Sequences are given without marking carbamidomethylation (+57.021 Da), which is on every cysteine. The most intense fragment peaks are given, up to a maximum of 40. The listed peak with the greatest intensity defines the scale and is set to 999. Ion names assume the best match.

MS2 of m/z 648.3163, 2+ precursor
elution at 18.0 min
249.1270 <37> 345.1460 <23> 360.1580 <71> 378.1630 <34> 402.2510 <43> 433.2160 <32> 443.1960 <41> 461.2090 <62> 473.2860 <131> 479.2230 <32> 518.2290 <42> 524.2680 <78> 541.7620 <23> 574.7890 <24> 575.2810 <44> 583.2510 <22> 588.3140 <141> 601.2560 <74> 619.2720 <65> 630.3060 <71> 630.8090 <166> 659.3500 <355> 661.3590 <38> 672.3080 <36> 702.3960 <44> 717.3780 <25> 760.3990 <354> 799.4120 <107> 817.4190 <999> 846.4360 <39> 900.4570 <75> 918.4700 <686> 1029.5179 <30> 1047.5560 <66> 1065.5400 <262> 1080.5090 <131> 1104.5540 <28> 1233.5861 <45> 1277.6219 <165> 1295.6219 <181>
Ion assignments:
402.25	y3
473.29	y4
588.31	y5
659.35	y6
760.40	y7
817.42	y8
918.47	y9
1065.54	y10
799.41	y8-H2O
900.46	y9-H2O
524.27	y10-H2O++
574.79	y11-H2O++
575.28	y11-NH3++
360.16	b3-H2O
461.21	b4-H2O
518.23	b5-H2O
619.27	b6-H2O
249.13	int TF
Peptide matches:
1) ETFTGTADALNR: very strong
Modifications: none; Calculated monoisotopic mass: 1294.6153 Da; Explained intensity: 73%; Bonds covered: 8 of 11; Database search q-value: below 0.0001; Precursor neutral mass: 1294.618 Da; Stretches of unproven order: E1-T2, L10-R12

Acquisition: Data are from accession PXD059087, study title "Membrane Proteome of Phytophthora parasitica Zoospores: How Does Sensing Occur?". Derived from Phytophthora nicotianae. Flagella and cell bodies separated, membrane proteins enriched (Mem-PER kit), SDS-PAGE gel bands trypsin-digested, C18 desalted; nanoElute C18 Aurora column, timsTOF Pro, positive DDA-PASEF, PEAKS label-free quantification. Sample conditions: material: zoospore flagella membrane fraction; time: zoospore stage; medium: V8 liquid medium, then 2% water agar for 7 days, zoospores released in water; extract: membrane-enriched (Mem-PER), SDS-PAGE gel band in-gel tryptic digest. The protease used was trypsin. MS instrument: timsTOF Pro.